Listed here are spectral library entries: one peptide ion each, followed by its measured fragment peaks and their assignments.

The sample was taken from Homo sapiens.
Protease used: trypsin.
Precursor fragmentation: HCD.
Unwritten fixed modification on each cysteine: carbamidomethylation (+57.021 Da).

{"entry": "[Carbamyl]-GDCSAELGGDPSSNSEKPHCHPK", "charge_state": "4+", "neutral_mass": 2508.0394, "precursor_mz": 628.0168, "peak_list": [[173.056, 6, "int GD"], [173.092, 4, "int AE-CO"], [185.092, 3, "int PS"], [201.087, 8, "int AE"], [215.139, 6], [216.061, 11, "b2"], [226.155, 7, "y2-H2O"], [230.077, 12, "int GGD"], [233.088, 17], [244.165, 24, "y2"], [248.070, 3, "int CS"], [285.082, 11], [288.119, 9, "int SAE"], [333.087, 5], [336.094, 5], [343.162, 10, "int LGGD"], [354.104, 13], [372.115, 11], [376.093, 7, "b3"], [381.223, 6, "y3"], [388.187, 2, "y6^2+"], [445.113, 2, "b4-H2O"], [448.150, 6, "int CSAE"], [463.126, 3, "b4"], [496.235, 5], [502.238, 35, "y13^3+"], [516.151, 12, "b5-H2O"], [532.208, 4, "int PHCH"], [541.256, 6, "y4"], [560.275, 2, "y9^2+"], [590.591, 18], [590.844, 12], [597.605, 3], [601.857, 22], [602.107, 24], [613.121, 16], [613.373, 19], [616.286, 4, "y17^3+"], [617.287, 8], [620.199, 5], [623.763, 3, "precursor-NH3^4+"], [631.272, 6], [660.810, 20, "y11^2+"], [663.208, 5, "b6"], [695.321, 4, "y12-H2O^2+"], [695.820, 4, "y12-NH3^2+"], [704.326, 25, "y12^2+"], [709.319, 5], [730.337, 8], [743.846, 10, "y13-H2O^2+"], [752.852, 100, "y13^2+"], [775.368, 34, "y6"], [810.365, 6, "y14^2+"], [838.875, 8, "y15^2+"], [839.375, 11, "y15^2+ iso1"], [858.382, 5, "y16-H2O^2+"], [867.388, 44, "y16^2+"], [903.465, 8, "y7"], [923.929, 11, "y17^2+"], [979.446, 4, "y18-H2O^2+"], [988.946, 5], [1119.536, 4, "y9"], [1120.539, 5, "y9 iso1"], [1261.543, 8]]}
Confidence: firm

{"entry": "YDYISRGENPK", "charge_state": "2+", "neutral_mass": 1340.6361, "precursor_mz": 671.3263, "peak_list": [[101.071, 9], [110.072, 26], [129.066, 5], [129.103, 47, "y1-H2O"], [130.086, 13, "y1-NH3"], [136.076, 100, "Imm-Y"], [143.082, 5], [147.113, 31, "y1"], [157.098, 3], [188.103, 12], [218.150, 5], [226.154, 25, "y2-H2O"], [233.091, 8], [244.166, 77, "y2"], [244.189, 5], [246.182, 11], [249.160, 5], [251.103, 19, "a2"], [279.098, 34, "b2"], [314.172, 4], [328.187, 24], [341.182, 9, "y3-NH3"], [345.250, 10], [358.209, 12, "y3"], [399.260, 17], [427.255, 48], [442.161, 20, "b3"], [460.277, 14], [523.774, 4], [526.322, 11], [532.281, 95, "y9^2+"], [544.257, 10], [589.791, 15, "y10^2+"], [591.095, 4], [628.364, 5], [662.819, 12, "precursor-NH3^2+"], [688.348, 5], [706.350, 5], [739.934, 4], [755.374, 5], [755.704, 4], [770.384, 33, "y7-NH3"], [779.393, 10], [779.722, 5], [787.407, 27, "y7"], [798.375, 4, "b6"], [812.722, 4], [820.389, 18], [822.074, 4], [883.460, 13, "y8-NH3"], [900.493, 24, "y8"], [901.484, 11], [935.432, 5], [956.436, 4], [984.441, 24, "b8"], [1046.529, 17, "y9-NH3"], [1063.557, 23, "y9"], [1070.489, 11, "a9"], [1071.472, 5], [1081.453, 10, "b9-NH3"], [1098.485, 94, "b9"], [1161.550, 5, "y10-NH3"], [1178.565, 13], [1213.533, 12]]}
Confidence: firm

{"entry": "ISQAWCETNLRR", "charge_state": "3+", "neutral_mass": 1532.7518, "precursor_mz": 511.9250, "peak_list": [[110.072, 12], [115.087, 7], [120.081, 54], [129.066, 5], [129.102, 24], [130.087, 9], [136.076, 16], [143.081, 5], [143.118, 4], [147.113, 14], [159.091, 10, "Imm-W"], [169.134, 5], [173.129, 21, "a2"], [175.119, 13, "y1"], [187.144, 9], [197.129, 9], [201.123, 14, "b2"], [215.139, 11], [216.099, 11], [244.165, 7], [287.134, 6, "int SQA"], [306.146, 5], [439.216, 6], [474.739, 14, "y7^2+"], [478.759, 6], [481.947, 5], [482.283, 5], [504.973, 5], [505.311, 6], [521.301, 10], [528.814, 4], [535.297, 12], [537.330, 5], [537.832, 13], [542.829, 12], [543.811, 16], [558.351, 9, "y4"], [567.777, 24, "y8^2+"], [585.328, 14], [586.332, 16], [594.376, 7], [598.369, 8], [599.326, 32], [603.296, 40, "y9^2+"], [606.876, 50], [641.331, 6], [642.367, 5, "y5-NH3"], [644.399, 6], [644.896, 14], [658.321, 4, "y10-H2O^2+"], [658.820, 10], [659.320, 12], [667.326, 38, "y10^2+"], [680.413, 5], [687.327, 5], [701.835, 10, "y11-H2O^2+"], [710.842, 100, "y11^2+"], [716.335, 4], [717.375, 8], [744.461, 5], [771.405, 5, "y6-NH3"], [880.435, 10], [931.441, 9, "y7-NH3"], [1117.534, 5]]}
Confidence: firm

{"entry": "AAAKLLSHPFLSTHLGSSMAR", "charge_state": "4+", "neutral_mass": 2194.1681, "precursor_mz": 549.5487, "peak_list": [[110.071, 55, "Imm-H"], [115.086, 10, "a2"], [120.081, 6, "Imm-F"], [129.102, 27], [136.075, 8], [143.081, 13, "b2"], [175.118, 8, "y1"], [185.164, 7], [199.180, 6], [200.138, 8, "int AK"], [208.071, 8], [217.133, 13, "int PF-CO"], [221.084, 6], [225.097, 26, "int SH"], [234.144, 7], [239.094, 22], [245.128, 16, "int PF"], [295.102, 10], [342.179, 8], [369.123, 11], [382.740, 14], [396.738, 10, "b8^2+"], [418.265, 9], [429.710, 12, "y8^2+"], [430.930, 6], [464.955, 13], [468.573, 49, "y13^3+"], [469.237, 11], [482.944, 17], [490.953, 9], [492.275, 11, "b14^3+"], [492.611, 15, "b14^3+ iso1"], [514.277, 13], [514.530, 7], [514.786, 6], [523.755, 4, "y10^2+"], [531.789, 7, "y20^4+"], [532.038, 7, "y20^4+ iso1"], [545.548, 8], [547.284, 7], [551.255, 20, "y5"], [575.837, 5], [580.298, 21, "y11^2+"], [608.280, 100, "y6"], [618.659, 17, "y17^3+"], [651.376, 8], [653.831, 18, "y12^2+"], [655.410, 8, "b7"], [660.876, 6], [661.324, 20], [661.691, 8], [669.378, 5, "b13^2+"], [669.877, 7, "b13^2+ iso1"], [678.855, 7], [685.036, 10, "y19^3+"], [702.356, 43, "y13^2+"], [710.856, 20], [721.364, 36, "y7"], [737.909, 10, "b14^2+"], [764.482, 7], [774.445, 8], [775.461, 4], [792.470, 25, "b8"], [959.459, 4]]}
Confidence: firm